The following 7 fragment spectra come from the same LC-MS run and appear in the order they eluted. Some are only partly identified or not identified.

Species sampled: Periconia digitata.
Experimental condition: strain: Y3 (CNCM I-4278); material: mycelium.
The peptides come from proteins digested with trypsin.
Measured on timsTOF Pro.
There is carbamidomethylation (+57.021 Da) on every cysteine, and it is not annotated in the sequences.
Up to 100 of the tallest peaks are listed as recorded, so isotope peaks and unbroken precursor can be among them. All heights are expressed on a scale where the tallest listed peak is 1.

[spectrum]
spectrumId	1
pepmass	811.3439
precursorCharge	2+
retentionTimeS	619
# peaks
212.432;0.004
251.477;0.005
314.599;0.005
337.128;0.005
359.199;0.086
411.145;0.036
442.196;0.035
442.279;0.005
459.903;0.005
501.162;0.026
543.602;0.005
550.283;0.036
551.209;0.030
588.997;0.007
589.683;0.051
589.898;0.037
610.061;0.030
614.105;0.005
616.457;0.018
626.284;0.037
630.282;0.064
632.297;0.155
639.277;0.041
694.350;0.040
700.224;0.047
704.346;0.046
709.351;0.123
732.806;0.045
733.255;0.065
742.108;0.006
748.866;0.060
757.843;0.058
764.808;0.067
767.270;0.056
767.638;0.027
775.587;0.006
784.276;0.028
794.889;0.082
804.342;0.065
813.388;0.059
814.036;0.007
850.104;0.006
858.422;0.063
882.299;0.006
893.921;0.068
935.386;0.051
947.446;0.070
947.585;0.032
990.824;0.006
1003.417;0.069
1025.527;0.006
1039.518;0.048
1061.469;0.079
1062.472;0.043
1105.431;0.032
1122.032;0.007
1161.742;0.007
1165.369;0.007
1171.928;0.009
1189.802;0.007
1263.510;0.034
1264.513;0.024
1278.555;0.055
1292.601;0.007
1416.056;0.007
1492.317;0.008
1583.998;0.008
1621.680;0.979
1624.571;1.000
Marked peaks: 359.199 y3, 630.282 y13-H2O++, 632.297 y6, 639.277 y13++, 733.255 b8, 1061.469 y11, 1062.472 y11 isotope, 1105.431 b12, 1263.510 b14, 1264.513 b14 isotope, 1621.680 parent
Possible identities:
1. SAGESEDGSVADGTPSR (0.65)

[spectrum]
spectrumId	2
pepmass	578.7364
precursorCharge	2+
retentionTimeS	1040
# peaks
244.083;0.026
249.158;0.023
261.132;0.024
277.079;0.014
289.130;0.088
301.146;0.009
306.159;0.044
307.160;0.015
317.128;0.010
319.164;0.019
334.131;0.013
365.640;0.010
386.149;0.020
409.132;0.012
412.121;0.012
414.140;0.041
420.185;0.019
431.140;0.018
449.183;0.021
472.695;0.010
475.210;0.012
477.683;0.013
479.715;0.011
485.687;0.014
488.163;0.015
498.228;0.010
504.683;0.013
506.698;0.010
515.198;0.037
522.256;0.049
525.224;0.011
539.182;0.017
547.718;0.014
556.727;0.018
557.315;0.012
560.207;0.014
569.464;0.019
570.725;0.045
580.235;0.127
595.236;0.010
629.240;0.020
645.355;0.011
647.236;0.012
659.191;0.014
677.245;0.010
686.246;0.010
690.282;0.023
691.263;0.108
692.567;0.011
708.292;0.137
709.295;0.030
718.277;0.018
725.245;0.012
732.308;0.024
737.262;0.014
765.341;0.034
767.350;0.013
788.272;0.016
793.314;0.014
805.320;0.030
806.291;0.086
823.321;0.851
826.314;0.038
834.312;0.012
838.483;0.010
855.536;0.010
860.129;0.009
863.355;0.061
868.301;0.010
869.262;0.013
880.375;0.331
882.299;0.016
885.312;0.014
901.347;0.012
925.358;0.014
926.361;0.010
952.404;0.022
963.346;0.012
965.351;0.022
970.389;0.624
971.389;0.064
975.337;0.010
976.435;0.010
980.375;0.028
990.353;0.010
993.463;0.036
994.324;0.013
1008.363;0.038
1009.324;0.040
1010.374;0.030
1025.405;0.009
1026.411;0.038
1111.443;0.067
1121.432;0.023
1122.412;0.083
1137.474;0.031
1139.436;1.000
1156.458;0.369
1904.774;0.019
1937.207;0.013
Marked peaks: 301.146 y3-H2O, 306.159 a2, 307.160 a2 isotope, 319.164 y3, 449.183 b3, 560.207 b4-NH3, 690.282 y6-H2O, 691.263 y6-NH3, 708.292 y6, 709.295 y6 isotope, 737.262 b5, 805.320 y7-H2O, 806.291 y7-NH3, 823.321 y7, 970.389 y8, 971.389 y8 isotope, 1010.374 b8
Possible identities:
1. WFDQCTGDK (0.99)

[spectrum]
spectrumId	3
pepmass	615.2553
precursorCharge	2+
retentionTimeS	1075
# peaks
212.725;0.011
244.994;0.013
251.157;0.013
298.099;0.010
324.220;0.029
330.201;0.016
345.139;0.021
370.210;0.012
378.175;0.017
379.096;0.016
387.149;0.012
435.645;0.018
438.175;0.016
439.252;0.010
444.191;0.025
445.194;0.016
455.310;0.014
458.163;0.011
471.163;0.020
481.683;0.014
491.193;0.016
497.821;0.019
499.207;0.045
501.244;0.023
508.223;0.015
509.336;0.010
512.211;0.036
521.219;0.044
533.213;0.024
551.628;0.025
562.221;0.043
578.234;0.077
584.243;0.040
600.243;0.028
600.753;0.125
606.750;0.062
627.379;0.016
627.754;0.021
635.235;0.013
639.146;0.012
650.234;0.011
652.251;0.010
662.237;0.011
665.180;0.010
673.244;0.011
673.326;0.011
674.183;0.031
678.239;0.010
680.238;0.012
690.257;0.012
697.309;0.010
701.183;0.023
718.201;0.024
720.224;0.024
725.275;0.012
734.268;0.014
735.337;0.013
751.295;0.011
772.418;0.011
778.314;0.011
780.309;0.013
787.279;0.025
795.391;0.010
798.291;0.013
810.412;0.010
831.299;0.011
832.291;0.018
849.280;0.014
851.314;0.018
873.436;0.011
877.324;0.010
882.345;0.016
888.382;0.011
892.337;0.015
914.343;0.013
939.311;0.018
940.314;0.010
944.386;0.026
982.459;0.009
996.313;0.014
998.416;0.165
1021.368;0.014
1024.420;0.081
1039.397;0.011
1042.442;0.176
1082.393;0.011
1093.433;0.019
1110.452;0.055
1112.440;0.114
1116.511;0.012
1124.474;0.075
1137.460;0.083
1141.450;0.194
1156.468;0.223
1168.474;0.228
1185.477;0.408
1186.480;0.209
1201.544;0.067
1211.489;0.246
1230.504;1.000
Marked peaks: 378.175 y3, 512.211 y9-H2O++, 521.219 y9++, 606.750 parent-NH3++, 652.251 a6, 662.237 b6-H2O, 680.238 b6, 701.183 y6-NH3, 718.201 y6, 751.295 b7, 831.299 y7, 944.386 y8, 1024.420 y9-NH3, 1110.452 y10-H2O
Possible identities:
1. TSPLIDATCAK and an iron(III) ion in place of three protons (+52.911 Da), position not fixed by the fragments (0.40)

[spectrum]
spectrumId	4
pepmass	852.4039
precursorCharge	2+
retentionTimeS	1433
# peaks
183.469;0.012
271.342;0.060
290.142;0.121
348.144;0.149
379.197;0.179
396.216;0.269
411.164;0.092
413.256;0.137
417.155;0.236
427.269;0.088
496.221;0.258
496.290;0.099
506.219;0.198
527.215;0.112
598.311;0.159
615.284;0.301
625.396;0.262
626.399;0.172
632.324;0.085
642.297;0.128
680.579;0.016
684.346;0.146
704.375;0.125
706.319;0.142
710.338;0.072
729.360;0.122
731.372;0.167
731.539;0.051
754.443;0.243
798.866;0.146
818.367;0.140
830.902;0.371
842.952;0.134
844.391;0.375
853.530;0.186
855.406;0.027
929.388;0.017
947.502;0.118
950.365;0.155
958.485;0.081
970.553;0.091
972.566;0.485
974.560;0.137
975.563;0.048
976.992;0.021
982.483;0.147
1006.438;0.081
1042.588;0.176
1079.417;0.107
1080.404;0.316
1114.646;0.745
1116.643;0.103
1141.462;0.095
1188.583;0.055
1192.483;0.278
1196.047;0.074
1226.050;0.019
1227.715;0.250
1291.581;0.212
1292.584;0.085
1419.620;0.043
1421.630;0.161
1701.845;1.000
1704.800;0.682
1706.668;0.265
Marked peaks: 290.142 y2, 396.216 b3-NH3, 413.256 b3, 506.219 y4, 625.396 b5, 626.399 b5 isotope, 754.443 b6, 950.365 y8, 1079.417 y9, 1192.483 y10, 1291.581 y11, 1292.584 y11 isotope, 1419.620 y12
Possible identities:
1. [+43.0058]-KIQVLEDEAEESDR (0.60)

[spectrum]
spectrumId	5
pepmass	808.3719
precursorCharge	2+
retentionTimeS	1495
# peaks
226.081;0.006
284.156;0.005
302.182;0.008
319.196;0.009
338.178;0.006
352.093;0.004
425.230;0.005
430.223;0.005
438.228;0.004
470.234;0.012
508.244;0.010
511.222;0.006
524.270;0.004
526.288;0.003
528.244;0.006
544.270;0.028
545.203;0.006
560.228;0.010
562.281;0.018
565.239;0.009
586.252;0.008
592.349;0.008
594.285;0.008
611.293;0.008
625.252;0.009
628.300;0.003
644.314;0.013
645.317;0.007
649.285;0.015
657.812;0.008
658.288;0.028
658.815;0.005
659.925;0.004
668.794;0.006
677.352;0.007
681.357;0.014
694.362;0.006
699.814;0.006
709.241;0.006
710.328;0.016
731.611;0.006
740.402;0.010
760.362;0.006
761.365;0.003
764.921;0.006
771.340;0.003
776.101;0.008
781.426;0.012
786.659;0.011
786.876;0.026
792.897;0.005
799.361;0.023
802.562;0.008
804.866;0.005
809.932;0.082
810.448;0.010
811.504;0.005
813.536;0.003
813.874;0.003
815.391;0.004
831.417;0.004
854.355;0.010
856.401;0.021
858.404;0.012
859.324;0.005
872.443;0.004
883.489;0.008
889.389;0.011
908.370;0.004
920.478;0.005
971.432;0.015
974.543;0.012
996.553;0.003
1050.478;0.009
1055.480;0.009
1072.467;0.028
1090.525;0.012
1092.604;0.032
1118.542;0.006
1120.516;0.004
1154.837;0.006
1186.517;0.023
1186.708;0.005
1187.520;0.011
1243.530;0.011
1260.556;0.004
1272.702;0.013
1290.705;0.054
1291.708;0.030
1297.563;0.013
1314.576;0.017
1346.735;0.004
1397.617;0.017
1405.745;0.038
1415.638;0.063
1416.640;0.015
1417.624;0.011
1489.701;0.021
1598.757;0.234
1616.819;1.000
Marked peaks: 284.156 b3-H2O, 338.178 y2, 430.223 b4, 544.270 b5, 562.281 y4, 628.300 b6-NH3, 649.285 y10-NH3++, 699.814 y11-NH3++, 799.361 parent-H2O++, 856.401 y6, 889.389 b8-H2O, 971.432 y7, 1072.467 y8, 1186.517 y9, 1187.520 y9 isotope, 1260.556 b11-H2O, 1297.563 y10-NH3, 1314.576 y10, 1397.617 y11-H2O, 1415.638 y11, 1416.640 y11 isotope
Possible identities:
1. SITQNTDFFSHYR (0.99)

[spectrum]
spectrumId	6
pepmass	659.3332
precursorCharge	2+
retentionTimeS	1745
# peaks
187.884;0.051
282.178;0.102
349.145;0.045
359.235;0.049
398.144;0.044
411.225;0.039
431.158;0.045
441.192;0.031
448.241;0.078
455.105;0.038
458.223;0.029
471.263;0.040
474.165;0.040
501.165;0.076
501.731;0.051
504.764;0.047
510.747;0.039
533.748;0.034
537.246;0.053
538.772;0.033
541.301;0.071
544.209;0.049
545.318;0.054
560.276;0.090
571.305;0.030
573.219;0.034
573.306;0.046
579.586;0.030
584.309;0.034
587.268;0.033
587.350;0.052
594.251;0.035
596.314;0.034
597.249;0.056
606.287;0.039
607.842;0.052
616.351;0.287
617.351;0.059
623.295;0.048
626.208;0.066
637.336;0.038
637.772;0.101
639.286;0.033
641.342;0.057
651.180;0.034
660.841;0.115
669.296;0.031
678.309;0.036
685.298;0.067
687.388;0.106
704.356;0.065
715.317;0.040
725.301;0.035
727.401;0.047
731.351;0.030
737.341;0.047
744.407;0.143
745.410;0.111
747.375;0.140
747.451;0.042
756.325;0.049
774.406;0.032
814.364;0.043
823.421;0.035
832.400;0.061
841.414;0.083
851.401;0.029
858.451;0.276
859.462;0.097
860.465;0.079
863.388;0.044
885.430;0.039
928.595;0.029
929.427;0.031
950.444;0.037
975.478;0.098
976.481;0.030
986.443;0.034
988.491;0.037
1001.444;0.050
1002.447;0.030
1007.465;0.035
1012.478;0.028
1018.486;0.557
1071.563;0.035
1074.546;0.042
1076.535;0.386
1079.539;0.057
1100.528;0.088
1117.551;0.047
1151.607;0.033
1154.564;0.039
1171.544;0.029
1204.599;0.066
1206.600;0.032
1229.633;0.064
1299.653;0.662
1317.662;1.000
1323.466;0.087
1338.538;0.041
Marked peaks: 282.178 b3-H2O, 359.235 y3, 545.318 y4, 616.351 y5, 617.351 y5 isotope, 685.298 b7-NH3, 687.388 y6, 744.407 y7, 745.410 y7 isotope, 756.325 b8-NH3, 841.414 y8-NH3, 858.451 y8, 859.462 y8 isotope, 860.465 y8 2nd isotope, 1001.444 y9-NH3, 1002.447 y9-NH3 isotope, 1018.486 y9, 1100.528 y10-NH3, 1117.551 y10, 1204.599 y11, 1317.662 parent
Possible identities:
1. LSVCNGAAWLAR (0.99)

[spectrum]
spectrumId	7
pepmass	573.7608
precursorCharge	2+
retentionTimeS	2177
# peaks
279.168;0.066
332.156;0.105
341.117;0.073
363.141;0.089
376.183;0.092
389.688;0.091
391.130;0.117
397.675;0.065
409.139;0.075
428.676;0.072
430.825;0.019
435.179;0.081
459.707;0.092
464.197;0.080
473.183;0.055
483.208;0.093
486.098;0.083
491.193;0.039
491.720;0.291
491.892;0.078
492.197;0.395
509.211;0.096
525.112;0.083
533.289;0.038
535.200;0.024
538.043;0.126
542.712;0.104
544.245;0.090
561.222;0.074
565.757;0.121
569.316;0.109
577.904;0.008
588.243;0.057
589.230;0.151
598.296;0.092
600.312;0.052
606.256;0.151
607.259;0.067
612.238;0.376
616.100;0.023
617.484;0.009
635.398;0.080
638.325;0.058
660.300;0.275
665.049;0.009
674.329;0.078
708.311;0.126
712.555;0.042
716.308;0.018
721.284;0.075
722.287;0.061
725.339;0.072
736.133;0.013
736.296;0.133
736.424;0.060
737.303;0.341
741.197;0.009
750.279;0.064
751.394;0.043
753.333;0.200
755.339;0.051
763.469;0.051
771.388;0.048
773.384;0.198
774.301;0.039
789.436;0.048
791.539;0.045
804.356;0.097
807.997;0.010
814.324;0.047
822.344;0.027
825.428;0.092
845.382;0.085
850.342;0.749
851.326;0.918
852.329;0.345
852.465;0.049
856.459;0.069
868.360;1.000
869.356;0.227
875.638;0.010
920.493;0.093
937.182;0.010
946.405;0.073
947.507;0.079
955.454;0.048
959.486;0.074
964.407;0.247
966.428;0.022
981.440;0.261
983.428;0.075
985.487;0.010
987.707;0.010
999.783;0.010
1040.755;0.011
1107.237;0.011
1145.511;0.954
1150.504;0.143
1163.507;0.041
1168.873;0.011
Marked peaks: 279.168 y2, 376.183 y3-H2O, 491.193 b4-H2O, 509.211 b4, 588.243 b5-H2O, 589.230 b5-NH3, 606.256 b5, 607.259 b5 isotope, 638.325 y5, 725.339 a6, 736.296 b6-NH3, 753.333 b6, 850.342 b7-H2O, 851.326 b7-NH3, 852.329 b7-NH3 isotope, 868.360 b7, 869.356 b7 isotope, 964.407 b8-NH3, 981.440 b8
Possible identities:
1. QQHDPFDLF (0.95)